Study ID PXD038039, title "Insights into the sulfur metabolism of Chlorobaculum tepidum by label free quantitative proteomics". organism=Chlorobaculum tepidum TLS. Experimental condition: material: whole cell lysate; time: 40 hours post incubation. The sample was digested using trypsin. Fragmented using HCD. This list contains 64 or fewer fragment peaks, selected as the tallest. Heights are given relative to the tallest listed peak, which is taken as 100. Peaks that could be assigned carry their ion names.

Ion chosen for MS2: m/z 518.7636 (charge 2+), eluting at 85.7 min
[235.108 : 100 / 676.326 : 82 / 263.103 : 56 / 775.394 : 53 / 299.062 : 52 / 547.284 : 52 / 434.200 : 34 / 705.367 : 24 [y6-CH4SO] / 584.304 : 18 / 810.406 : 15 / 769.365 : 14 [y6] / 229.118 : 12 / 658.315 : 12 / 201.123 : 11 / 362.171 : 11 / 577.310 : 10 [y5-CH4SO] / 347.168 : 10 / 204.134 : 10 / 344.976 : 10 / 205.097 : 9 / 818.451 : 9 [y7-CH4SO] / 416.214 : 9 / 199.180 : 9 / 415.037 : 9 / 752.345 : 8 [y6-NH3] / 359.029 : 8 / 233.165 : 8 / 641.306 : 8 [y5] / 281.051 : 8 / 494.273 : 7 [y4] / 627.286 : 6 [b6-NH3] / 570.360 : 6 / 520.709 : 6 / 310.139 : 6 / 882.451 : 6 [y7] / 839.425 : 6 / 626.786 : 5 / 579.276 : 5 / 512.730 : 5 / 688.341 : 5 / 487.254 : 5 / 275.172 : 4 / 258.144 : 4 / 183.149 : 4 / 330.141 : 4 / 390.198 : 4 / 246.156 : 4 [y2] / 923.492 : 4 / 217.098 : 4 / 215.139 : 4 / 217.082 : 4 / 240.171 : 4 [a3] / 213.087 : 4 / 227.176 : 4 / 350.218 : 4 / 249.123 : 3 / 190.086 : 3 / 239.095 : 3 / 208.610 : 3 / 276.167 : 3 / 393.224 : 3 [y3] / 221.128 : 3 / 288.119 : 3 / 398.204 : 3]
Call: GPIQM[Oxidation]TFAR
Reliability: probable, 90%
Chemical formula: C45H73N13O13S; Backbone bonds with an ion: 6 of 8; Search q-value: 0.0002; Protein match: CRISPR-associated protein, TM1801 family (CT1132, Q8KDC2); Residues the ladder does not order: G1-P2, A8-R9
Probably co-isolated: DFVELSGDR [z=2] - b2 (263.103), y3 (347.168), b3 (362.171), y4 (434.200), y5 (547.284), y6 (676.326), y7 (775.394)